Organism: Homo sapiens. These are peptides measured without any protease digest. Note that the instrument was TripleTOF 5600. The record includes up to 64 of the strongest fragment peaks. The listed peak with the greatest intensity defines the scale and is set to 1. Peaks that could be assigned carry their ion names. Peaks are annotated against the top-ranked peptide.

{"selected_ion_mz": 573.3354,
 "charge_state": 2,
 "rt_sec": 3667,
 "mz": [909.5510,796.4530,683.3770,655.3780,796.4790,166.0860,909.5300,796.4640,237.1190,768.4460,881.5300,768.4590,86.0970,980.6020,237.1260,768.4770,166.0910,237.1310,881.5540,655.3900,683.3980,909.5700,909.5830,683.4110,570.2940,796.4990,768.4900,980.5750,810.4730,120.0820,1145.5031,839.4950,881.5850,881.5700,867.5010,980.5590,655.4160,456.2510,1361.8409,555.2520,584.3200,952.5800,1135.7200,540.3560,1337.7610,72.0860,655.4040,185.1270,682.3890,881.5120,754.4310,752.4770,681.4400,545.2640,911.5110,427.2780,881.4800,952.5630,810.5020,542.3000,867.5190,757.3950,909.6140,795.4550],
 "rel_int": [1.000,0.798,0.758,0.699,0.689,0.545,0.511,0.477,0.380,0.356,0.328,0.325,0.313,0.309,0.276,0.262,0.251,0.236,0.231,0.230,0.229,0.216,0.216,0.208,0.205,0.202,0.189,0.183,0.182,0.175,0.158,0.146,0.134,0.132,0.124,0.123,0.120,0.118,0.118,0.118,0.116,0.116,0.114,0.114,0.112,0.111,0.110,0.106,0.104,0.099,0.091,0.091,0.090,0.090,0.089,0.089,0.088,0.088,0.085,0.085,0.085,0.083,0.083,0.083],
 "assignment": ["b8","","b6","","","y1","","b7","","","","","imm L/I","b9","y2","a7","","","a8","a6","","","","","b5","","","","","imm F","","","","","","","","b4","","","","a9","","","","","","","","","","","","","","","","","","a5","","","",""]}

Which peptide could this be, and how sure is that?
{"VEARNIILAF": 0.99}

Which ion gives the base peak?
Peak at m/z 909.5510, assigned b8: the first 8 residues (VEARNIIL), charge 1+.

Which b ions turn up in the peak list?
b4, b5, b6, b7, b8 and b9.

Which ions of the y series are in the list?
y1 and y2.